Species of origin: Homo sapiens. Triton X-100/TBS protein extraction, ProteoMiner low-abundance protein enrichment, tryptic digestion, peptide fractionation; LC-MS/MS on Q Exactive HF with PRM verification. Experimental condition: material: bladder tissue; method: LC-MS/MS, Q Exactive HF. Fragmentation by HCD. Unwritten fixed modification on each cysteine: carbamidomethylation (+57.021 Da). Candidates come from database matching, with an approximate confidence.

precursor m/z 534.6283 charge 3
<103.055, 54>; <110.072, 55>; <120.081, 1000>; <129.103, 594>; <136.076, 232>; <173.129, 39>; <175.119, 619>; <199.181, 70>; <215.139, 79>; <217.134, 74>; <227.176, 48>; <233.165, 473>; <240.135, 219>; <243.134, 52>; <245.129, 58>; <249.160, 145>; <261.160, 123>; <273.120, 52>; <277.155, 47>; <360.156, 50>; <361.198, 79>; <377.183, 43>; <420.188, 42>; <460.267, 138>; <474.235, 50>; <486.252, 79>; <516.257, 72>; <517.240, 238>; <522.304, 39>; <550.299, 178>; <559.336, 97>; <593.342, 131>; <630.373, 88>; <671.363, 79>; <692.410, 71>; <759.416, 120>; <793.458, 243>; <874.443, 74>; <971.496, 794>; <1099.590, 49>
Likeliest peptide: FLLEKPDEAVVWR
Chance of being right: 99%
Not ruled out: none found
Modified residues: none; Calculated mass: 1600.8613 Da; Precursor mass error: +1.1 ppm; Matched intensity: 62%; Backbone bonds with an ion: 10 of 12; Protein's organism: Homo sapiens; Order not fixed by the main ion series: F1-L2, L3-E4
Assigned peaks:
  120.081 F immonium
  175.119 y1
  199.181 internal-LL-CO
  215.139 internal-LE-CO
  227.176 internal-LL
  233.165 a2
  243.134 internal-LE
  261.160 b2
  361.198 y2
  460.267 y3
  486.252 y8^2
  550.299 y9^2
  559.336 y4
  630.373 y5
  671.363 y11^2
  759.416 y6
  874.443 y7
  971.496 y8
  1099.590 y9